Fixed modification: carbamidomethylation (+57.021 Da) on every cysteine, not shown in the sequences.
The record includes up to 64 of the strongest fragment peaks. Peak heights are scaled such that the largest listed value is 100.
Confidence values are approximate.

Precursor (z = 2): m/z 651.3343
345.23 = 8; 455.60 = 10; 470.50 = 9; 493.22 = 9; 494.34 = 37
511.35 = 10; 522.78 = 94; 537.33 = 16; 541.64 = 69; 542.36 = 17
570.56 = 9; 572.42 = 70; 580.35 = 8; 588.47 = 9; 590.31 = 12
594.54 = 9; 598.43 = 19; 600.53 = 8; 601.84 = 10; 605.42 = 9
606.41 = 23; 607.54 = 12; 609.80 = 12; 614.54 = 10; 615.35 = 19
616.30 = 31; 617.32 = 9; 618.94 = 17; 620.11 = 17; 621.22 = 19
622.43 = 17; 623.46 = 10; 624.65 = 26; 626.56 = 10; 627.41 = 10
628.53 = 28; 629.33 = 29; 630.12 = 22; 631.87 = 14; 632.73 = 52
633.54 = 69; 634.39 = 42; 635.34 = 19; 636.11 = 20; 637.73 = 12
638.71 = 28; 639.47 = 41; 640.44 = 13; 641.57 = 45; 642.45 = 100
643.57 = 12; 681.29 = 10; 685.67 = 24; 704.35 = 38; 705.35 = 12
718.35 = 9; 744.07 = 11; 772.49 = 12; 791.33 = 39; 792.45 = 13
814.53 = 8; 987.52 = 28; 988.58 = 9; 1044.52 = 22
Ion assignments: 493.22 [y5]; 590.31 [y6]; 704.35 [y8]; 791.33 [y9]; 987.52 [y11]; 494.34 [y11++]; 1044.52 [y12]; 522.78 [y12++]; 572.42 [y13++]; 511.35 [b6]; 580.35 [b7-H2O]; 642.45 [prec-H2O++]; 705.35 [y8 M+1]; 792.45 [y9 M+1]; 988.58 [y11 M+1]
Assignment: SAVGPVSGGPGGFGR 0.99
Formula: C56H88N18O18; Matched intensity: 34%; Bonds covered: 7 of 14; Species: Rattus norvegicus; Order taken from the database: S1-A2, P5-V6, G11-R15

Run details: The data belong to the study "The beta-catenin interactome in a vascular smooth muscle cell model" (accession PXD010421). Organism: Rattus norvegicus. Sample details: strain: A10 (ATCC CRL-1476); material: aortic vascular smooth muscle cells; medium: high glucose DMEM with 10% fetal bovine serum; treatment: anti-beta-catenin antibody pull-down; extract: immunoprecipitate eluate. The peptides come from proteins digested with trypsin. Recorded with CID fragmentation (instrument: LTQ Orbitrap Elite). The fragment scans are low resolution (about ±0.5 m/z).